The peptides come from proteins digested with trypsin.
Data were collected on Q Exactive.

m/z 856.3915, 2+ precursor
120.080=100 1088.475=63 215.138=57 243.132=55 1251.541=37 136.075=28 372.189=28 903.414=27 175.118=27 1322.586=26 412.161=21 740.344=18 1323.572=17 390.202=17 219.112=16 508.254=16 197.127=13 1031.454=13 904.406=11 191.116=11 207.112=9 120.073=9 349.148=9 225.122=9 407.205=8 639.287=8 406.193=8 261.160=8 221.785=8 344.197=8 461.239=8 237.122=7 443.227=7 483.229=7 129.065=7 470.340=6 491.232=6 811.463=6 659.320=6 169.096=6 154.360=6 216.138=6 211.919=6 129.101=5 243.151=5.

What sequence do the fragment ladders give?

The precursor at m/z 856.3915, charge 2+, has a neutral mass of 1710.768 Da.

Starting from water plus a proton (19.018), the y series reads from the C-terminus:
y1 175.118: +156.100 = R
y3 407.205: +232.087 = a gap that fits M + T (order open)
y4 508.254: +101.049 = T
y5 639.287: +131.033 = M
y6 740.344: +101.057 = T
y7 903.414: +163.070 = Y
y8 1031.454: +128.040 = Q
y9 1088.475: +57.021 = G
y10 1251.541: +163.066 = Y
y11 1322.586: +71.045 = A
Remaining mass between the last y ion and MH+: 389.19 = an unassigned stretch

b-ion series, N-terminus onward, starting at 1.007 (a proton):
b2 243.132: +242.125 = a gap that fits E + L/I, or K + N (order open)
b3 390.202: +147.070 = F
b4 461.239: +71.037 = A

The steps fix [242.125]FAYGQYTMT[232.087]R, where a mass stands for residues that they leave open.

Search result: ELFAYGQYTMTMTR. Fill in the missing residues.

Gap 242.125 -> EL (242.127)
Gap 232.087 -> MT (232.088)
Peptide mass: 1710.775 Da (calculated).

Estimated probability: 99%
Fragment annotation: 175.12 = y1 | 407.21 = y3 | 508.25 = y4 | 639.29 = y5 | 740.34 = y6 | 903.41 = y7 | 1031.45 = y8 | 1088.48 = y9 | 1251.54 = y10 | 1322.59 = y11 | 243.13 = b2 | 390.20 = b3 | 461.24 = b4 | 491.23 = y4-NH3 | 225.12 = b2-H2O | 372.19 = b3-H2O | 443.23 = b4-H2O | 215.14 = a2 | 191.12 = internal FA-CO | 219.11 = internal FA | 261.16 = internal LF | 349.15 = internal YGQ | 120.08 = imm. F | 136.08 = imm. Y